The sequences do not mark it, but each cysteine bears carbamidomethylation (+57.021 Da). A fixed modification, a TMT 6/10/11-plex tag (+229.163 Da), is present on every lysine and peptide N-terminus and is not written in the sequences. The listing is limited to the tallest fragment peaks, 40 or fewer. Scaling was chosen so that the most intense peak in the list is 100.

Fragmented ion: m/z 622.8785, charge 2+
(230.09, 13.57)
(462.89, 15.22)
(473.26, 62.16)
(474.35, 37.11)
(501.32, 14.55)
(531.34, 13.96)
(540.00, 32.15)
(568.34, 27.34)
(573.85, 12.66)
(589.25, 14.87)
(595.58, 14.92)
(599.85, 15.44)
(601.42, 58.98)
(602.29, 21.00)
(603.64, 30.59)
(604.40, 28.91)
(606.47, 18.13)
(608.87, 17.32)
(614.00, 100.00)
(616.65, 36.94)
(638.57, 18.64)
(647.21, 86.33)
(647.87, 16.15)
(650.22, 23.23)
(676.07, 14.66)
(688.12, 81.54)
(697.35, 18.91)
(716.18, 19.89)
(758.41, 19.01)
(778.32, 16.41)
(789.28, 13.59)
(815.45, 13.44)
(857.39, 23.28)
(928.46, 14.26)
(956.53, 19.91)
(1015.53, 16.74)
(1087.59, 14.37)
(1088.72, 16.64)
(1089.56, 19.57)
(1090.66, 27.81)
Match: SLTLNVVNR - 99%
PTMs: only the fixed ones; Monoisotopic mass: 1243.7451 Da; Protein match: Transformation/transcription domain-associated protein (TRRAP, Q9Y4A5); Residues: 1439-1447; Neutral mass: 1243.742 Da
Fragment assignments: 601.42 y5+, 815.45 y7+, 928.46 y8+, 531.34 b3+, 758.41 b5+, 857.39 b6+, 956.53 b7+, 697.35 y6-NH3+, 614.00 precursor-H2O++, 602.29 y5+ iso1

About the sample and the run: Sample: Homo sapiens. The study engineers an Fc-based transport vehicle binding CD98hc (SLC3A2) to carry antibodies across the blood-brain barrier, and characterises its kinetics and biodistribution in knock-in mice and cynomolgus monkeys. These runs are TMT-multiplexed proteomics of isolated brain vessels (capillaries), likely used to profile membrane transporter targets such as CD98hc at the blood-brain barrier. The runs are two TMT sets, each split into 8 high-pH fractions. Proteins were digested with trypsin. Peptides were fragmented with CID and the spectra were recorded on Orbitrap Fusion. The fragment scans are low resolution (about ±0.5 m/z).